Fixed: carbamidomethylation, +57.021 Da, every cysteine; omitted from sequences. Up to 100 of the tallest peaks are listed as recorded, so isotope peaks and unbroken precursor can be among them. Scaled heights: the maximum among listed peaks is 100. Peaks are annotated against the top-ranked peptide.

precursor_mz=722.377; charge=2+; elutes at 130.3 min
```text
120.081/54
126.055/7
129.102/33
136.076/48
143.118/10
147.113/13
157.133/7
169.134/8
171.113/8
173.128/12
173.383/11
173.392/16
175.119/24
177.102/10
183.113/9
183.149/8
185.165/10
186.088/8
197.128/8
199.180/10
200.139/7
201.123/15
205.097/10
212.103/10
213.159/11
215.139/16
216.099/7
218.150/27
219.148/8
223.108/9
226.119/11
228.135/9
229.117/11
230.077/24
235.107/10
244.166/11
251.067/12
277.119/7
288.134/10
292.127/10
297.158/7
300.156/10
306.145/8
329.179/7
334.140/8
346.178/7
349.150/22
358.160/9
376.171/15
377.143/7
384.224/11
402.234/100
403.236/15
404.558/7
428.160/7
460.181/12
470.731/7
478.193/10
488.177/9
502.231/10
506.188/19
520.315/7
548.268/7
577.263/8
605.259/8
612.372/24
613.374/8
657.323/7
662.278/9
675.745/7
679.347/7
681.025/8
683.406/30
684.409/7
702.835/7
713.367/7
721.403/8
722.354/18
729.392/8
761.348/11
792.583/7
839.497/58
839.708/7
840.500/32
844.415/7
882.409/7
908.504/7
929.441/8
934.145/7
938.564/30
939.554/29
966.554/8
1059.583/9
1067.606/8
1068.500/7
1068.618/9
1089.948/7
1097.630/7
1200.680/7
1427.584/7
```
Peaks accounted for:
147.113,y1
402.234,y4
612.372,y6
683.406,y7
839.497,y9
938.564,y10
1067.606,y11
230.077,b3
377.143,b4
506.188,b5
605.259,b6
662.278,b7
761.348,b8
929.441,b10
129.102,y1-18
384.224,y4-18
488.177,b5-18
349.150,a4
478.193,a5
577.263,a6
713.367,p-18(2+)
228.135,internal-GVA
334.140,internal-GFE
120.081,immonium F
403.236,y4 13C
613.374,y6 13C
684.409,y7 13C
840.500,y9 13C
1068.618,y11 13C
Match: DGGFEVGVAPIPGTK
Estimated probability: 0.99
Competing matches: -
PTMs: none | Calculated monoisotopic mass: 1442.7405 Da | Backbone bonds with an ion: 10 of 14 | Order not fixed by the main ion series: D1-G3, P12-T14

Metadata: The sample: organism: human gut microbiota; material: fecal microbes (stool). Digestion: trypsin. Recorded with HCD fragmentation (instrument: Orbitrap Fusion).